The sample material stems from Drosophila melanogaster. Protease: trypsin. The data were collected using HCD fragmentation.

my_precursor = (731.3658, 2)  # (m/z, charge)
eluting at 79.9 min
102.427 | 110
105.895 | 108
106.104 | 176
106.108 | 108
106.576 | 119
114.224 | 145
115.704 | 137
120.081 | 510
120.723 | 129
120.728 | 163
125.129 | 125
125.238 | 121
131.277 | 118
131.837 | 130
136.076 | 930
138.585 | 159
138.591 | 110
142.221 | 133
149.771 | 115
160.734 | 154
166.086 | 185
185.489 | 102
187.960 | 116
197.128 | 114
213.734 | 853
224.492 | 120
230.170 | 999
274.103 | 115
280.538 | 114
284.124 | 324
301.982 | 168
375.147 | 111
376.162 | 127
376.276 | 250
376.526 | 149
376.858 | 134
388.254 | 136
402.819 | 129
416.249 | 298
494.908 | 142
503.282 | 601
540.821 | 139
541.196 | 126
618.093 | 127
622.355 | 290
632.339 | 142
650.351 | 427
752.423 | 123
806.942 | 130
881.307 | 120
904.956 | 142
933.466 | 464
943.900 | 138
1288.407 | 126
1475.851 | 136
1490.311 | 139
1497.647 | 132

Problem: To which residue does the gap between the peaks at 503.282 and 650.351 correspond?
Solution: The match is phenylalanine (F): gap 147.069, residue mass 147.068.

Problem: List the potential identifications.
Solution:
* (+229.16)-WSFPADYVTF (prob. 98%)

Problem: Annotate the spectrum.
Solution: [(166.086, "y(1) +F"), (416.249, "b(1) +(+229.16)-W"), (503.282, "b(2) +S"), (650.351, "b(3) +F"), (933.466, "b(6) +PAD"), (632.339, "b(3)-H2O"), (388.254, "a(1)"), (622.355, "a(3)"), (284.124, "int. PAD"), (120.081, "Imm-F"), (136.076, "Imm-Y"), (230.170, "tag ion")]

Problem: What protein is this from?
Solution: Pseudouridylate synthase 7 homolog (Pus7, Q9VSK9), residues 231 to 240.

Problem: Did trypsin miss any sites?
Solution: There are none.